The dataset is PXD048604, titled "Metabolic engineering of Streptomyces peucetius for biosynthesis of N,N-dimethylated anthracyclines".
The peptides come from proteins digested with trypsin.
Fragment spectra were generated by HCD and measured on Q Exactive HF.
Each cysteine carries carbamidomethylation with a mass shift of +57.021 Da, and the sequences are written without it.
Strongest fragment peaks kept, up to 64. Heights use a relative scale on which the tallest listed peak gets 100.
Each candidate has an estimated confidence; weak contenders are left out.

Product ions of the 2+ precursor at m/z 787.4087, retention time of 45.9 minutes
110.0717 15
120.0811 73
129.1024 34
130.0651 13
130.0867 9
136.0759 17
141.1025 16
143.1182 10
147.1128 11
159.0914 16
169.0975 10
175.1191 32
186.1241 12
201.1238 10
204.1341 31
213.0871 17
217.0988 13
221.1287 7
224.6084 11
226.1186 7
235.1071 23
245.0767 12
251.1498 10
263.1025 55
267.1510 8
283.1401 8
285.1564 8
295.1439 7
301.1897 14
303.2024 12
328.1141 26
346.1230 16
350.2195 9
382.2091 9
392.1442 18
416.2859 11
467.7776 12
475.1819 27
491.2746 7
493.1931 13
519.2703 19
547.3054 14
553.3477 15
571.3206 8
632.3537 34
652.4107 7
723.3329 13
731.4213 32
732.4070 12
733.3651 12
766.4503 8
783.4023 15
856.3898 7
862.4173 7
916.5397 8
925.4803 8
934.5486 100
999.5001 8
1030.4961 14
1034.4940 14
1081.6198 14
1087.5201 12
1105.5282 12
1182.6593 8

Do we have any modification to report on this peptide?
No modifications to list.

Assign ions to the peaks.
- 110.0717: imm H
- 120.0811: imm F
- 129.1024: y1-H2O
- 130.0867: y1-NH3
- 141.1025: internal PA-CO
- 147.1128: y1
- 169.0975: internal PA
- 186.1241: y2-H2O
- 204.1341: y2
- 235.1071: a2
- 245.0767: internal DE
- 251.1498: internal HL
- 263.1025: b2
- 283.1401: internal PAN
- 285.1564: internal ANV
- 303.2024: y3
- 328.1141: internal DET-H2O
- 346.1230: internal DET
- 350.2195: internal VHL
- 382.2091: internal PANV
- 392.1442: b3
- 416.2859: y4
- 467.7776: y9++
- 475.1819: b4-H2O
- 493.1931: b4
- 519.2703: internal PANVH
- 553.3477: y5
- 632.3537: internal PANVHL
- 652.4107: y6
- 766.4503: y7
- 934.5486: y9
- 1081.6198: y10
- 1182.6593: y11

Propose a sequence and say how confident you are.
FDETFPANVHLVGK
Confidence in the match: firm, 99%
Not ruled out: n/a

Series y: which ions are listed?
y1, y2, y3, y4, y5, y6, y7, y9, y10 and y11.

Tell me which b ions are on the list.
b2, b3 and b4.